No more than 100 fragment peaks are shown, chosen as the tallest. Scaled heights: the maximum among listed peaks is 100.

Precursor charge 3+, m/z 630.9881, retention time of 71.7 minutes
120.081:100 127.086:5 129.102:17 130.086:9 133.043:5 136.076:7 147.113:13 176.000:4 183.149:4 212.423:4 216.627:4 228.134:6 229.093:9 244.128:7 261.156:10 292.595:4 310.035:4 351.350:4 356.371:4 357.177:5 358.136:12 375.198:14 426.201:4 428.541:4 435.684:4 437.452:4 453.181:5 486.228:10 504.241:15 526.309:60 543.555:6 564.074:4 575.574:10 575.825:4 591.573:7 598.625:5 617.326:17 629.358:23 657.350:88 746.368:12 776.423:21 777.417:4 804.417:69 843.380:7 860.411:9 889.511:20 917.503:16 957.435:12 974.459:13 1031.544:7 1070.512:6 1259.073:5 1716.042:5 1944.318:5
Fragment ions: 147.113 -> y1; 261.156 -> y2; 375.198 -> y3; 504.241 -> y4; 617.326 -> y5; 746.368 -> y6; 860.411 -> y7; 974.459 -> y8; 526.309 -> b4; 657.350 -> b5; 804.417 -> b6; 917.503 -> b7; 1031.544 -> b8; 129.102 -> y1-H2O; 130.086 -> y1-NH3; 244.128 -> y2-NH3; 486.228 -> y4-H2O; 843.380 -> y7-NH3; 957.435 -> y8-NH3; 1070.512 -> y9-NH3; 629.358 -> a5; 776.423 -> a6; 889.511 -> a7; 228.134 -> int. LN; 229.093 -> int. NN; 357.177 -> int. NEI; 358.136 -> int. NNE; 120.081 -> imm. F
Interpretation: [Carbamidomethyl]-RVVNMFLNNEIENNK
How sure: 0.70

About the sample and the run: The peptides come from proteins digested with trypsin. Fragmentation: HCD; instrument: Orbitrap Exploris 480.